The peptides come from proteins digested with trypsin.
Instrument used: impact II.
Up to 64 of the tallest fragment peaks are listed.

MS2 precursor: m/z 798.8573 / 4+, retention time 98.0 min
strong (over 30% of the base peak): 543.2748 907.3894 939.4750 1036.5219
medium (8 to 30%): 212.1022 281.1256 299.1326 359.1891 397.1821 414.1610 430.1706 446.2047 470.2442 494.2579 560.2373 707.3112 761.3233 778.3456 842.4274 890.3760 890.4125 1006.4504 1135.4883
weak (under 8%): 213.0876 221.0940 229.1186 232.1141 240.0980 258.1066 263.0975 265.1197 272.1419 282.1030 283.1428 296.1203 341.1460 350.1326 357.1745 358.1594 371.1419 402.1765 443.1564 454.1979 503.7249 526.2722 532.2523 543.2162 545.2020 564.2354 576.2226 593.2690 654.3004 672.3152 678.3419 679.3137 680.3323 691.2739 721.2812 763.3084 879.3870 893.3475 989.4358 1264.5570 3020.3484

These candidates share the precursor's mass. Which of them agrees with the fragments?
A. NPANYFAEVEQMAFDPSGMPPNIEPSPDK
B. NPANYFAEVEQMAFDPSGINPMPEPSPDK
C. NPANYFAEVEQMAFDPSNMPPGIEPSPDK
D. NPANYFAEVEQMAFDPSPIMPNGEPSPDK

The answer is C. The number of matched b and y ions is 13 for A, 13 for B, 17 for C and 13 for D.

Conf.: 99%
Peaks accounted for: 1036.5219 -> y10 | 939.4750 -> y9 | 907.3894 -> b8 | 543.2748 -> y5 | 359.1891 -> y3 | 494.2579 -> int. PPGIE | 397.1821 -> b4 | 707.3112 -> b6 | 778.3456 -> b7 | 560.2373 -> b5 | 1006.4504 -> b9 | 842.4274 -> y8 | 1135.4883 -> b10 | 890.3760 -> b8-NH3 | 470.2442 -> y9 2+ | 430.1706 -> int. PSNM | 414.1610 -> int. DPSN | 299.1326 -> int. PSN | 446.2047 -> int. PANY | 761.3233 -> b7-NH3 | 281.1256 -> int. PSN-H2O | 212.1022 -> b2 | 532.2523 -> a5 | 543.2162 -> b5-NH3 | 283.1428 -> b3 | 654.3004 -> y6-H2O | 240.0980 -> int. EQ-H2O | 672.3152 -> y6 | 258.1066 -> int. EQ | 679.3137 -> a6 | 213.0876 -> int. DP | 272.1419 -> y5 2+ | 989.4358 -> b9-NH3 | 593.2690 -> int. PANYF | 358.1594 -> int. EVE | 229.1186 -> int. EV | 357.1745 -> int. VEQ